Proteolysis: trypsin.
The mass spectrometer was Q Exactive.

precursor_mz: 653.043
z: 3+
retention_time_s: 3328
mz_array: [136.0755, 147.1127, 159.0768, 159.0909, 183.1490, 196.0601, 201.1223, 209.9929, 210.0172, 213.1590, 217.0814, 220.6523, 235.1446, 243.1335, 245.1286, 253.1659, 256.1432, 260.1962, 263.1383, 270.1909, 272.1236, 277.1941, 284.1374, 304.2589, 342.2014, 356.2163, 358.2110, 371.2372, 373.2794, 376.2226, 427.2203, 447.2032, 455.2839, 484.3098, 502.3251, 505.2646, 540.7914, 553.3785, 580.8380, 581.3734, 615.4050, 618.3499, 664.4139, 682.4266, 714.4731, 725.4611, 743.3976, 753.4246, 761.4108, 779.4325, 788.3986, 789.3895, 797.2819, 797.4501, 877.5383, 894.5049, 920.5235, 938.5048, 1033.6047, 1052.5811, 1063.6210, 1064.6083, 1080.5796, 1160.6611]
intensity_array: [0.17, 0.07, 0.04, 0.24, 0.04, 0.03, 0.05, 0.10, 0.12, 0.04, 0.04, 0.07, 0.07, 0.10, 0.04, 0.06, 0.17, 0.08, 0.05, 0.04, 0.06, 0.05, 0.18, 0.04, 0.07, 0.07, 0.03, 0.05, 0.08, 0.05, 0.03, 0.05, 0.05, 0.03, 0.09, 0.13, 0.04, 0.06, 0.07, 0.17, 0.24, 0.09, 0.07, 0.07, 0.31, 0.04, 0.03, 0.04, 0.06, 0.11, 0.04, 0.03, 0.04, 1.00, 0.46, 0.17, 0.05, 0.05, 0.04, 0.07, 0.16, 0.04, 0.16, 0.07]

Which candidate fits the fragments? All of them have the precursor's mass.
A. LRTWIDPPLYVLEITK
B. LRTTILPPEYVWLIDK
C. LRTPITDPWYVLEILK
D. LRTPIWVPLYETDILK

Best fit: C
Matched b and y ions stand at 3 for A, 3 for B, 18 for C and 6 for D.

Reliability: 0.99
Fragment ions:
b7	797.4501
y7	877.5383
y6	714.4731
y5	615.4050
Imm-W	159.0909
int. PW	284.1374
b8	894.5049
b5	581.3734
int. PW-CO	256.1432
Imm-Y	136.0755
y8	1063.6210
b9	1080.5796
int. YVLE	505.2646
b7-H2O	779.4325
int. LE	243.1335
y4	502.3251
y3	373.2794
y2	260.1962
int. LEI	356.2163
b6-H2O	664.4139
b6	682.4266
int. VLE	342.2014
a9	1052.5811
int. YV-CO	235.1446
y9	1160.6611
y1	147.1127
y9++	580.8380
a5	553.3785
b2-NH3	253.1659
int. PWY	447.2032
int. VLEI	455.2839
int. YV	263.1383
int. YVL	376.2226
b3	371.2372
b2	270.1909
int. TD	217.0814
b9++	540.7914
int. PWYVLE	788.3986
int. VL	213.1590
int. PITD	427.2203
y4-H2O	484.3098